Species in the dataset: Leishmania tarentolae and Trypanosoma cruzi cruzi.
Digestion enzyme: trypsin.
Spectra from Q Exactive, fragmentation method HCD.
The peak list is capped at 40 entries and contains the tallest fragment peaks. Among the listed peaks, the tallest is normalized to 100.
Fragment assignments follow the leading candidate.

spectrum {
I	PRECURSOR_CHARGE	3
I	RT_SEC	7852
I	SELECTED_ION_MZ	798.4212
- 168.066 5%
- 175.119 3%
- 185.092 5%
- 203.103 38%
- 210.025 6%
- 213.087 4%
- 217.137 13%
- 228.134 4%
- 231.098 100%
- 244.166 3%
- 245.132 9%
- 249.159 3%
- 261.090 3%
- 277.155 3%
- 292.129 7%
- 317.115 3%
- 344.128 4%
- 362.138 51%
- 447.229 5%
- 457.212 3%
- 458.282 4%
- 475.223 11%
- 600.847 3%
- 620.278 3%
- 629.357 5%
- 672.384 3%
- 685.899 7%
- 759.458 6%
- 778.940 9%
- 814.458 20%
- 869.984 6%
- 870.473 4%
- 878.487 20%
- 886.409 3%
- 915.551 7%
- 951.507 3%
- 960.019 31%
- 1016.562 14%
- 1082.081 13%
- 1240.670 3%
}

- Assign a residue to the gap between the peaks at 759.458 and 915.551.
  Difference 156.093, in line with arginine (R) (residue mass 156.101).

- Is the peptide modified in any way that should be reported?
  No, none.

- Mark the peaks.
  244.166 is y2, 759.458 is y6, 915.551 is y7, 458.282 is y7++, 600.847 is y10++, 629.357 is y11++, 685.899 is y12++, 778.940 is y13++, 814.458 is y14++, 878.487 is y15++, 960.019 is y16++, 1016.562 is y17++, 1082.081 is y18++, 231.098 is b2, 362.138 is b3, 475.223 is b4, 1240.670 is y11-NH3, 951.507 is y16-NH3++, 213.087 is b2-H2O, 344.128 is b3-H2O, 457.212 is b4-H2O, 620.278 is b5-H2O, 203.103 is a2, 447.229 is a4, 217.137 is int ML-CO, 228.134 is int LGG, 245.132 is int ML, 249.159 is int LY-CO, 261.090 is int EM, 277.155 is int LY, 292.129 is int YQ

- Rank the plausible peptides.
  1. TEMLYQAWLGGLDRPYVRPK: confident, 99%

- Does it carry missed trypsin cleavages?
  It has none.

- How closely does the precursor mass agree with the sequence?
  A theoretical m/z of 798.4193 puts the error at +2.3 ppm.

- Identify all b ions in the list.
  b2, b3 and b4.